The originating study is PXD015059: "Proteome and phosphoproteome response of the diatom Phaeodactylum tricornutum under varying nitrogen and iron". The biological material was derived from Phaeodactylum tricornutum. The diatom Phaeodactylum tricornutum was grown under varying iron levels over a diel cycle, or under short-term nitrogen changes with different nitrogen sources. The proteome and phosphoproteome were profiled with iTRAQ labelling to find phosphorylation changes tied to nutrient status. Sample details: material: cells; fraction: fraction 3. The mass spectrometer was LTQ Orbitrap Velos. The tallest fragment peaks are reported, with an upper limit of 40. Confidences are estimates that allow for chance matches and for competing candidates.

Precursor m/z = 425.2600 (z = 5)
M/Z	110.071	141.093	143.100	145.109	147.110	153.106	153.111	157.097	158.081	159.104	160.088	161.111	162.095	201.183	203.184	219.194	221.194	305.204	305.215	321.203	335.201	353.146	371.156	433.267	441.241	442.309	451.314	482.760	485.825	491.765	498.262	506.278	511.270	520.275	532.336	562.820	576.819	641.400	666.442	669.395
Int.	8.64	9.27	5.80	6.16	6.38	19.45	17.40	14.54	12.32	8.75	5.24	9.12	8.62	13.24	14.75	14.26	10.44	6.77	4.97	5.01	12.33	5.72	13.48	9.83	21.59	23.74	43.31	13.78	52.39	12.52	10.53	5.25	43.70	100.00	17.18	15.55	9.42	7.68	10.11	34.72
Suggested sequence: (+304.21)-QVHPDTGISK(+304.21)K(+304.21) (prob. 0.99)
Modifications: an iTRAQ 8-plex tag on the N-terminus, an iTRAQ 8-plex tag on K10 and an iTRAQ 8-plex tag on K11; Elemental formula: C73[13C]21H160N25[15N]3O26; Precursor neutral mass: 2121.264 Da
What each peak is: 110.07 -> immonium H | 305.22 -> tag ion | 335.20 -> b3^2 | 371.16 -> internal PDTG | 433.27 -> b1 | 441.24 -> b5^2 | 442.31 -> y2^2 | 451.31 -> y1 | 482.76 -> b6-H2O^2 | 485.83 -> y3^2 | 491.77 -> b6^2 | 511.27 -> b7-H2O^2 | 520.28 -> b7^2 | 532.34 -> b2 | 576.82 -> b8^2 | 641.40 -> a3 | 669.40 -> b3